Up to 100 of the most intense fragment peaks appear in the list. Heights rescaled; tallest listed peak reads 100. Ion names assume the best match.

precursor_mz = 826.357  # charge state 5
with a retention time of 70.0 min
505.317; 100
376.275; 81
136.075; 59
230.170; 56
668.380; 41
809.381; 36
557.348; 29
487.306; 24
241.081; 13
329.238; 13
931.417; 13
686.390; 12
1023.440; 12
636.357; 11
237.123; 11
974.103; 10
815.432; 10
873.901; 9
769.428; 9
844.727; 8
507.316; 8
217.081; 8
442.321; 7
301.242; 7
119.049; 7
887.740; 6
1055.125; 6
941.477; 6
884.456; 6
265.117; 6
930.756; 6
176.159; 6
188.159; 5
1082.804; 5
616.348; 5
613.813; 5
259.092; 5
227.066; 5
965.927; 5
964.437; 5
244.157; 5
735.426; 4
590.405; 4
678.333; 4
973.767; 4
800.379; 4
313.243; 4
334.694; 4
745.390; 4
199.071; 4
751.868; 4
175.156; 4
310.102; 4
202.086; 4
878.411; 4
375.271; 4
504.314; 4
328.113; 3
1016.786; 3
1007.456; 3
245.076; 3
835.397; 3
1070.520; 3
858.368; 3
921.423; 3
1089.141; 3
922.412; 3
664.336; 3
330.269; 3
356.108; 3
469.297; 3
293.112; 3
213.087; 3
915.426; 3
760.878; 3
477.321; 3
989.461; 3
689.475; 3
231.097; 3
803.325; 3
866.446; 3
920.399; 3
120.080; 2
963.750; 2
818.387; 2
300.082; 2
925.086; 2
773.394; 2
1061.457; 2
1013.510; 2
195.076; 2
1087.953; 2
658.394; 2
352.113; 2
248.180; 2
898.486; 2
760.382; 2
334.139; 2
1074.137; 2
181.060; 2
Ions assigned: 376.275 -> y(1), 505.317 -> y(2), 668.380 -> y(3), 334.694 -> y(3)^2+, 769.428 -> y(4), 884.456 -> y(5), 329.238 -> b(1), 442.321 -> b(2), 557.348 -> b(3), 686.390 -> b(4), 815.432 -> b(5), 858.368 -> b(12)^2+, 487.306 -> y(2)-18, 244.157 -> y(2)-18^2+, 866.446 -> y(5)-18, 941.477 -> b(7)-98, 1070.520 -> b(8)-98, 613.813 -> b(9)-98^2+, 678.333 -> b(10)-98^2+, 751.868 -> b(11)-98^2+, 809.381 -> b(12)-98^2+, 873.901 -> b(13)-98^2+, 931.417 -> b(14)-98^2+, 301.242 -> a(1), 658.394 -> a(4), 199.071 -> int DT-18, 217.081 -> int DT, 227.066 -> int DE-18, 231.097 -> int EE-28, 237.123 -> int TY-28, 241.081 -> int EE-18, 245.076 -> int DE, 259.092 -> int EE, 265.117 -> int TY, 293.112 -> int YE, 616.348 -> int EK[TMT6plex]E, 745.390 -> int EK[TMT6plex]EE, 120.080 -> immonium F, 136.075 -> immonium Y, 230.170 -> cleaved tag
Peptide call: [TMT6plex]-VLDEEGS[Phospho]EREFDEDS[Phospho]DEK[TMT6plex]EEEEDTYEK[TMT6plex] (0.99)
Calculated mass: 4126.7437 Da
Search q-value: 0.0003
From protein: 17S U2 SnRNP complex component HTATSF1 (HTATSF1, O43719)
Taxon: Homo sapiens
Measured neutral mass: 4126.749 Da
Order not shown by the fragments: G6-D12, E13-E22

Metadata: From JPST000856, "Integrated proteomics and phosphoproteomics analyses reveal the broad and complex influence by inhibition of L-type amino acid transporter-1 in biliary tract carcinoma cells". The sample was obtained from Homo sapiens. Cells treated with JPH203 for 1 day; proteins digested, TMT-labelled, phosphopeptides enriched by immobilized metal affinity chromatography (IMAC) or whole proteome analysed; fractionated; LC-MS/MS on Q Exactive with MS2-based TMT quantitation. The sample: strain: KKU-213; material: biliary tract cancer cells; extract: IMAC phosphopeptide enrichment. Cleaved with trypsin. Measurements were performed with Q Exactive as the instrument.